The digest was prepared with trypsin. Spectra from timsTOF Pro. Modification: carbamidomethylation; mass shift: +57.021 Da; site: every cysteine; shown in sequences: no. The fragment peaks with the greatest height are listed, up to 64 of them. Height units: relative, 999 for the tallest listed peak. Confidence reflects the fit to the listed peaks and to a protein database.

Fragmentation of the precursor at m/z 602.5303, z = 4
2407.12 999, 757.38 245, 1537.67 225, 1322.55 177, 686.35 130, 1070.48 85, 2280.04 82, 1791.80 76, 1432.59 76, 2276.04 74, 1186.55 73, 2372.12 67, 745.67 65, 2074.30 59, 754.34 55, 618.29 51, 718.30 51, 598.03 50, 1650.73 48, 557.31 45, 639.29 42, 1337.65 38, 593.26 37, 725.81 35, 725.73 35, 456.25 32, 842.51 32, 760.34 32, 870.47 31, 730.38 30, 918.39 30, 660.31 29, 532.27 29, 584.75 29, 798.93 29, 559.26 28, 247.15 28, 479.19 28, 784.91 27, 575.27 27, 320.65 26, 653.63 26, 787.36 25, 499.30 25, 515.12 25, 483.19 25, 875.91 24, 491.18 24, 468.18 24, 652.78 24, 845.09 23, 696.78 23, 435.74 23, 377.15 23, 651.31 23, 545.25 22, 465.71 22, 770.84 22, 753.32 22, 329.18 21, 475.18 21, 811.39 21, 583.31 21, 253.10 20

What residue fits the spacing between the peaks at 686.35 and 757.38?
The two peaks differ by 71.03; this matches alanine (A), residue mass 71.04.

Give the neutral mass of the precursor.
2406.092 Da, where the mass equals 4 times (m/z − 1.00728).

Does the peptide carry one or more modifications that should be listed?
No.

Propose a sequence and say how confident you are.
GRELTEALSQHDFHEQNMHK
Confidence in the match: good
Not ruled out: none in contention

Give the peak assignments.
320.65 y5-NH3++
435.74 b8++
456.25 b4
557.31 b5
584.75 y9-NH3++
593.26 y9++
598.03 precursor-H2O++++
651.31 y16+++
652.78 y10-H2O++
660.31 b12-H2O++
686.35 b6
725.81 y11++
754.34 b19+++
757.38 b7
760.34 y12-H2O++
811.39 b14++
870.47 b8
875.91 b15++
1070.48 y8
1322.55 y10
1337.65 b12
1432.59 y11-H2O
1537.67 y12
1650.73 y13
2407.12 precursor

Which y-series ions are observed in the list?
y8, y9, y10, y11, y12, y13 and y16.

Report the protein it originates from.
2,3-bisphosphoglycerate-independent phosphoglycerate mutase (gpmI, A5FJ26), residues 263 to 282.

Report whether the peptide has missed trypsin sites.
The peptide has 1, after R2.

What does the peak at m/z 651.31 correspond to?
m/z 651.31 is labelled y16+++, which refers to the last 16 residues (TEALSQHDFHEQNMHK), charge 3+.